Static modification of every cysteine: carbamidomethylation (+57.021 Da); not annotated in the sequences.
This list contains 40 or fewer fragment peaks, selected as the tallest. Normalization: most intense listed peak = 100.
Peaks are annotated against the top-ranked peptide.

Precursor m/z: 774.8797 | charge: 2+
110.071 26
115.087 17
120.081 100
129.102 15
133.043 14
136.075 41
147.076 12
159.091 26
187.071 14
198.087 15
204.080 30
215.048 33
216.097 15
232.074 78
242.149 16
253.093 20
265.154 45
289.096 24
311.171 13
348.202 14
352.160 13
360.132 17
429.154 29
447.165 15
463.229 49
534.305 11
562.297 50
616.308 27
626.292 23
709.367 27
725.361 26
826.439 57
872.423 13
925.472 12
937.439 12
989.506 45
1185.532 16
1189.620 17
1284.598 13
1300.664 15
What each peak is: 265.154 (y2) | 616.308 (y5) | 826.439 (y7) | 989.506 (y8) | 1189.620 (y10) | 232.074 (b2) | 360.132 (b3) | 447.165 (b4) | 1185.532 (b10) | 1284.598 (b11) | 1300.664 (y11-NH3) | 429.154 (b4-H2O) | 204.080 (a2) | 198.087 (int QS-H2O) | 216.097 (int QS) | 253.093 (int HD) | 289.096 (int CQ) | 348.202 (int PLH) | 352.160 (int HDV) | 463.229 (int PLHD) | 562.297 (int PLHDV) | 709.367 (int PLHDVF) | 110.071 (imm(H)) | 120.081 (imm(F)) | 133.043 (imm(C(cam))) | 136.075 (imm(Y))
First choice: ACQSIYPLHDVFV (0.99)
Molecular formula: C71H105N17O20S; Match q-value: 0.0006

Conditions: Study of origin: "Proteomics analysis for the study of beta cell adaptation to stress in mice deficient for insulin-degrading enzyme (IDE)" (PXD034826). The sample derives from Mus musculus. Sample details: strain: NOD; material: pancreatic islets. Digestion was done with trypsin. The instrument in this experiment was timsTOF. Fragments with a clear isotope pattern were recalculated as singly charged ions.